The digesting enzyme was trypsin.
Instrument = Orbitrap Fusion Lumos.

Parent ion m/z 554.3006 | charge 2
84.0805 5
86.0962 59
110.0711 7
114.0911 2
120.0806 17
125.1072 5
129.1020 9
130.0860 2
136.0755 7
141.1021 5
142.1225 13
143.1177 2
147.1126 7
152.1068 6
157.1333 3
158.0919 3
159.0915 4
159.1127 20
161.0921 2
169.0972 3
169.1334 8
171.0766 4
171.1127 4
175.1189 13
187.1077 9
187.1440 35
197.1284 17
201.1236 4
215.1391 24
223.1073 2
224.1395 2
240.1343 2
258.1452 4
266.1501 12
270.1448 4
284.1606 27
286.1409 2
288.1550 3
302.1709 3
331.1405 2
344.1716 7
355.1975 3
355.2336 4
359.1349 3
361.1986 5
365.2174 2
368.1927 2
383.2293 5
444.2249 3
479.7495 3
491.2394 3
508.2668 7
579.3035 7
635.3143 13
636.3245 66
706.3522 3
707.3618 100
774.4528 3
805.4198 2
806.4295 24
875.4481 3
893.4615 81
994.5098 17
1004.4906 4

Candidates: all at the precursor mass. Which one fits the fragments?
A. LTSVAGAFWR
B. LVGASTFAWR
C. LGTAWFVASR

LTSVAGAFWR, candidate A. Counting the matched b and y ions gives 11 for A, 4 for B and 3 for C.

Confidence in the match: high, 99%
Interpreted peaks: 175.1189: y1, 361.1986: y2, 508.2668: y3, 579.3035: y4, 636.3245: y5, 707.3618: y6, 806.4295: y7, 893.4615: y8, 994.5098: y9, 215.1391: b2, 302.1709: b3, 158.0919: y1-NH3, 344.1716: y2-NH3, 491.2394: y3-NH3, 875.4481: y8-H2O, 197.1284: b2-H2O, 284.1606: b3-H2O, 383.2293: b4-H2O, 187.1440: a2, 143.1177: internal-VA-CO, 159.1127: internal-SV-CO, 169.0972: internal-SV-H2O, 171.1127: internal-VA, 187.1077: internal-SV, 240.1343: internal-SVA-H2O, 258.1452: internal-SVA, 270.1448: internal-TSV-H2O, 288.1550: internal-TSV, 86.0962: L/I immonium, 120.0806: F immonium, 159.0915: W immonium